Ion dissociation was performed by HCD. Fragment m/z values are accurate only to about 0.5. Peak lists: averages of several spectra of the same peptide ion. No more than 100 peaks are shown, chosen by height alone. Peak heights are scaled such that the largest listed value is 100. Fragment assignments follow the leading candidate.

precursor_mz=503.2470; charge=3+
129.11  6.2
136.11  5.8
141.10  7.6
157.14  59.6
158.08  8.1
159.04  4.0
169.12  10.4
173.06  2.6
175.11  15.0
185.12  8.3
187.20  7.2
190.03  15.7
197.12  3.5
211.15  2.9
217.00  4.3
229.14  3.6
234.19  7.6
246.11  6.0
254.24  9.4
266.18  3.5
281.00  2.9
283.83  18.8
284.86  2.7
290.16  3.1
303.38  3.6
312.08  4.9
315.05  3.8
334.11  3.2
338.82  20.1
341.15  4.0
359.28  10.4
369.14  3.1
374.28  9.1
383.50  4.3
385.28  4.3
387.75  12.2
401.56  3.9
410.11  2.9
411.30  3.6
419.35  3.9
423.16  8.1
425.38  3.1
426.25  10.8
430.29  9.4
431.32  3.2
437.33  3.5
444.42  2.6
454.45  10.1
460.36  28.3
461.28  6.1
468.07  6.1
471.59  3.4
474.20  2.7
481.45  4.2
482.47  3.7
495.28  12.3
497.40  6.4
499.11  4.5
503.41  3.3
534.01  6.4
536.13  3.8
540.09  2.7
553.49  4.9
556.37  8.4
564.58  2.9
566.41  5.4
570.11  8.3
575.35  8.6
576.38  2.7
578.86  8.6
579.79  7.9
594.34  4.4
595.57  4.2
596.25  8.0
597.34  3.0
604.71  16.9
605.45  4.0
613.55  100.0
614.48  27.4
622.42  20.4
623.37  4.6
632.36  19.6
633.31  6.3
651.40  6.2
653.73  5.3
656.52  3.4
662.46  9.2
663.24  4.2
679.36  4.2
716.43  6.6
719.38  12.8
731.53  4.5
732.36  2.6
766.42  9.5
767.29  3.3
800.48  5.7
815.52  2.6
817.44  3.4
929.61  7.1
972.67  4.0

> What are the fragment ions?
157.14 -> a2+ or y1-H2O+ | 175.11 -> y1+ | 185.12 -> b2+ | 246.11 -> y2+ | 254.24 -> a3+ | 359.28 -> y3+ | 460.36 -> y4+ | 461.28 -> y4+ M+1 | 495.28 -> b5+ | 575.35 -> y5+ | 576.38 -> y5+ M+1 | 613.55 -> y12-H3PO4++ or y11++ | 632.36 -> y6+ | 633.31 -> y6+ M+1 | 662.46 -> y12++ | 679.36 -> b7-H3PO4+ | 800.48 -> y8-H3PO4+

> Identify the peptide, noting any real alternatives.
AIPRGDS(+79.97)VGDTLAR
Match confidence: near certain, 99%
Could also be: n/a

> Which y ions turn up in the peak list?
y1, y2, y3, y4, y5, y6 and y12.

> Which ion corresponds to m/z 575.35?
m/z 575.35, ion y5+, the last 5 residues (DTLAR), charge 1+.